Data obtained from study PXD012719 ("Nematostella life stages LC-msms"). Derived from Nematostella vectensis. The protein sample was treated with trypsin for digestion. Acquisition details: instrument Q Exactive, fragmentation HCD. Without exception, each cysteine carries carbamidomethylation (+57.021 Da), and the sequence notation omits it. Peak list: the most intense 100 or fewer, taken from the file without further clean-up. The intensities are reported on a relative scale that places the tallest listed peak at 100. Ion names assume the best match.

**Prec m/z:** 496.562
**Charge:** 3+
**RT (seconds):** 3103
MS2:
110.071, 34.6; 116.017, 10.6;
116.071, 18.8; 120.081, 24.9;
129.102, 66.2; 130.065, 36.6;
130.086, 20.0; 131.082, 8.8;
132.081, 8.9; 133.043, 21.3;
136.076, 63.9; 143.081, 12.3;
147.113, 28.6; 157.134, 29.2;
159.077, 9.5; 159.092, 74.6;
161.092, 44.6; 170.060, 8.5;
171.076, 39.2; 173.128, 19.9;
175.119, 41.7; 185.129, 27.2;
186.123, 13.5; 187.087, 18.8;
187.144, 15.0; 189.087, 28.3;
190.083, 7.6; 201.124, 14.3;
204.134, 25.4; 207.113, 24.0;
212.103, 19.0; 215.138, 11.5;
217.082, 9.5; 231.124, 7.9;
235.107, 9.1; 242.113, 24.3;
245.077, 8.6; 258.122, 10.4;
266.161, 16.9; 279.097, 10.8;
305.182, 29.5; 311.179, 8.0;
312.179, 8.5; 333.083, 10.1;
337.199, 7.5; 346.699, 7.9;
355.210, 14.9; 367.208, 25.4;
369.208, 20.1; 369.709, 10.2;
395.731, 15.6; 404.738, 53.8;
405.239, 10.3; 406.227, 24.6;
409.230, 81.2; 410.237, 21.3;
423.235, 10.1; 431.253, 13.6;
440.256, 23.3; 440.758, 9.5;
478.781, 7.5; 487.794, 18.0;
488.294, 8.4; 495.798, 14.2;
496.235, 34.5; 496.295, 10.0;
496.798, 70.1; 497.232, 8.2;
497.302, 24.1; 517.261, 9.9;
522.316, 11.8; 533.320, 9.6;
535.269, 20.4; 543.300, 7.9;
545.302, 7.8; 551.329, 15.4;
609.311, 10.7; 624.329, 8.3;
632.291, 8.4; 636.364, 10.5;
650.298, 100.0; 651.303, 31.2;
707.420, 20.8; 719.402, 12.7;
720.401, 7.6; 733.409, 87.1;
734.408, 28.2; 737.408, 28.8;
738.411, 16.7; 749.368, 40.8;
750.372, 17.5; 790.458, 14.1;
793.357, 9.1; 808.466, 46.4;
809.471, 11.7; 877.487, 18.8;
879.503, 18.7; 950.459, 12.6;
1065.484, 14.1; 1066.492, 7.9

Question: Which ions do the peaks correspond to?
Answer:
110.07 imm H
133.04 imm C(cam)
136.08 imm Y
161.09 a2+
171.08 b2-H2O+
175.12 y1+
189.09 b2+
242.11 b3-H2O+
312.18 y2+
333.08 internal-DGC
367.21 y6++
409.23 y3+
410.24 y3+ isotope
522.32 y4+
636.36 y5+
650.30 y11++
733.41 y6+
734.41 y6+ isotope
950.46 y8+
1065.48 y9+
1066.49 y9+ isotope

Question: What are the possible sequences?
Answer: TSAYDGCPNLPHR (99%)

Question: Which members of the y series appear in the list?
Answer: y1, y2, y3, y4, y5, y6, y8, y9 and y11.

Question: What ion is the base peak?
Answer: The peak at m/z 650.298 comes from y11++, that is, the last 11 residues (AYDGCPNLPHR), charge 2+.

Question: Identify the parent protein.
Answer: Uncharacterized protein (NEMVEDRAFT_v1g235305, A7SDG1), residues 310 to 322.

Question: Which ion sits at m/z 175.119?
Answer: You are looking at y1+ at m/z 175.119, which corresponds to the last residue (R), charge 1+.